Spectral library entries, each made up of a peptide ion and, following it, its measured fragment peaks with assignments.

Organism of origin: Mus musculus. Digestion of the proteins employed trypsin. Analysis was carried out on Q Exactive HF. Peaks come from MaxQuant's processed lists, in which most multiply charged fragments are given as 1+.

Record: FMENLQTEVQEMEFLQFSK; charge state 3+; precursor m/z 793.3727
147.113	28	y1
200.139	20	internal-NL-CO
203.118	40	?
228.134	43	internal-NL
231.097	17	internal-TE
233.165	20	internal-FL-CO
234.145	33	y2
242.150	20	internal-LQ
244.092	19	internal-EN
251.121	54	a2
258.108	31	internal-QE
261.090	37	internal-ME
261.159	28	internal-FL
279.116	17	b2
374.243	16	?
381.213	75	y3
408.158	21	b3
492.246	23	y4-NH3
509.271	52	y4
522.202	20	b4
593.278	16	?
622.356	56	y5
634.801	19	y10-H2O++
635.286	33	b5
722.321	22	?
763.342	17	b6
769.423	89	y6
847.373	19	b7-NH3
898.468	88	y7
921.416	41	?
975.424	36	b8-H2O
993.432	34	b8
1020.483	41	?
1029.508	89	y8
1108.562	17	?
1130.622	37	?
1158.552	100	y9
1269.589	38	y10-NH3
1286.608	38	y10
1357.791	20	?
P(correct): 0.99

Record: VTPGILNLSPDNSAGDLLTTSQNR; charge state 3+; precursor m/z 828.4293
173.128	5	a2
199.180	3	?
201.123	6	b2
228.134	7	internal-LN
229.118	4	internal-DL
240.170	7	?
263.138	5	?
268.165	7	internal-PGI
272.171	20	?
327.129	4	internal-PDN
331.125	5	internal-SAGD
468.281	3	b5
504.251	18	y4
539.283	3	?
554.786	3	?
581.366	4	b6
605.300	45	y5
657.245	15	?
668.321	3	?
690.340	6	?
692.286	3	?
695.410	8	b7
706.347	100	y6
795.378	5	?
808.487	3	b8
809.495	9	?
819.429	52	y7
838.395	5	y16++
862.945	3	?
878.508	3	?
925.500	5	?
932.516	11	y8
945.377	3	?
947.033	3	?
1047.543	6	y9
1092.534	3	?
1104.562	30	y10
1176.604	4	?
1351.646	20	?
1938.126	3	?
P(correct): 0.99

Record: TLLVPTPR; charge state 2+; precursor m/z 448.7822
143.118	2	?
147.113	7	?
149.023	14	?
175.119	11	y1
177.103	3	?
185.165	8	internal-LV-CO
187.144	77	a2
199.108	3	internal-PT
199.181	6	internal-LL-CO
201.123	4	?
213.160	2	internal-LV
215.139	65	b2
227.175	6	internal-LL
233.165	24	?
235.640	8	y4++
249.123	13	?
255.145	10	y2-NH3
261.159	10	?
272.172	7	y2
283.202	3	?
299.208	3	?
328.223	32	b3
361.023	18	?
374.240	14	?
421.256	4	?
426.246	8	?
452.262	11	y4-H2O
470.272	100	y4
473.309	52	?
521.314	2	?
522.305	8	?
569.341	38	y5
619.357	31	?
620.376	32	?
669.312	2	?
670.311	4	?
682.425	91	y6
782.393	5	?
1188.687	4	?
1245.708	16	?
P(correct): 0.99